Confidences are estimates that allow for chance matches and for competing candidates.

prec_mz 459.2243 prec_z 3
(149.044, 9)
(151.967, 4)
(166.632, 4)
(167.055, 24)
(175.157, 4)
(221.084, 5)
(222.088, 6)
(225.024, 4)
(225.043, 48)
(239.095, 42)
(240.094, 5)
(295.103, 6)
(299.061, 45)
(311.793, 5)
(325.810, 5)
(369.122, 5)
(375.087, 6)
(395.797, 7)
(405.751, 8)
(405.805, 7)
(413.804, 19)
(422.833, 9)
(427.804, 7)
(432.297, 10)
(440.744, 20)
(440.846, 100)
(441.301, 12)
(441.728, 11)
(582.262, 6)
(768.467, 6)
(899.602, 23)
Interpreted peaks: nothing assigned
Suggested sequence: IVSAQSLAEDDVE 60%
Observed mass: 1374.651 Da

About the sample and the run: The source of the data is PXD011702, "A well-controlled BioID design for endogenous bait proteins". The specimen is from Homo sapiens. Recorded for this sample: strain: HCT116; material: cells; treatment: doxorubicin and biotin; dose: doxorubicin 1 µM; biotin 50 µM; time: 24 h; medium: McCoy's 5A with dialyzed FBS; extract: streptavidin enrichment of biotinylated proteins. The proteins had been digested by trypsin. Spectrometer: Q Exactive. Peaks come from MaxQuant's processed lists, in which most multiply charged fragments are given as 1+.